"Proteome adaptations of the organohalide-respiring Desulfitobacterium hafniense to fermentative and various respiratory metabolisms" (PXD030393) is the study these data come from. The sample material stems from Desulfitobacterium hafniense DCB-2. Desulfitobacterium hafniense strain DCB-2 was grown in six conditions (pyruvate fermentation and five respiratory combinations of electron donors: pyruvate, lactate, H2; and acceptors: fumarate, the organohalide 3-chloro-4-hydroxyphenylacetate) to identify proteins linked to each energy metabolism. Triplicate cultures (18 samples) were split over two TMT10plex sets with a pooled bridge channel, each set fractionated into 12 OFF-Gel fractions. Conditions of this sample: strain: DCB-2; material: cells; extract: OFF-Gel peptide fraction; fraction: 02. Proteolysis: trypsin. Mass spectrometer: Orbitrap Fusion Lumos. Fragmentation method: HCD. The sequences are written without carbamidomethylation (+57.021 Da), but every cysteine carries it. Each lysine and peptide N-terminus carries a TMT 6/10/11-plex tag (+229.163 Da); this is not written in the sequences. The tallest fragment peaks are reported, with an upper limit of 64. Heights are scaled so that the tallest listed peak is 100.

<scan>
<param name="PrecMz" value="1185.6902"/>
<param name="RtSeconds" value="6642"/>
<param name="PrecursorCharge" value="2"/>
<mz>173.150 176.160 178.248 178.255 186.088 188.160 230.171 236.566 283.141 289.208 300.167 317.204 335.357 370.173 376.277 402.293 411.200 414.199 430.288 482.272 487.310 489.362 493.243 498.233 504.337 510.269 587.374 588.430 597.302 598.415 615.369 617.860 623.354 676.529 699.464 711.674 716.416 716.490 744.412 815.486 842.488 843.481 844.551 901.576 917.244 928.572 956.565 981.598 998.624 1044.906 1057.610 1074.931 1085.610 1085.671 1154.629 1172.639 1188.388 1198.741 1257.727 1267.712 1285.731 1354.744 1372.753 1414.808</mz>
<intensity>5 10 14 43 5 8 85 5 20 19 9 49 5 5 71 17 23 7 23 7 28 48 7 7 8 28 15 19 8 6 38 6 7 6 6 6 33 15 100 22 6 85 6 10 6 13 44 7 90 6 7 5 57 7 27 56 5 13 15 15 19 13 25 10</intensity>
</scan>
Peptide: SIGQEVLESLSPGQQVIK, probability 99%
Chemical formula: C99[13C]8H182N24[15N]2O33
Monoisotopic mass: 2369.3572 Da
Precursor error: +3.7 ppm
Source protein: Signal recognition particle protein (ffh, B8FRL7)
Location: 59-76
Species: Desulfitobacterium hafniense
Measured neutral mass: 2369.366 Da
Residues whose order the peaks leave open: none
Assignments: 376.277 = y1+, 489.362 = y2+, 588.430 = y3+, 716.490 = y4+, 844.551 = y5+, 901.576 = y6+, 998.624 = y7+, 1198.741 = y9+, 1414.808 = y11+, 317.204 = b1+, 430.288 = b2+, 487.310 = b3+, 615.369 = b4+, 744.412 = b5+, 843.481 = b6+, 956.565 = b7+, 1085.610 = b8+, 1172.639 = b9+, 1285.731 = b10+, 1372.753 = b11+, 699.464 = y4-NH3+, 981.598 = y7-NH3+, 1154.629 = b9-H2O+, 1267.712 = b10-H2O+, 1354.744 = b11-H2O+, 289.208 = a1+, 402.293 = a2+, 587.374 = a4+, 716.416 = a5+, 815.486 = a6+, 928.572 = a7+, 1057.610 = a8+, 1257.727 = a10+, 186.088 = internal-GQ, 283.141 = internal-PGQ, 370.173 = internal-SPGQ, 411.200 = internal-PGQQ, 414.199 = internal-GQEV, 510.269 = internal-PGQQV, 623.354 = internal-PGQQVI, 230.171 = cleaved tag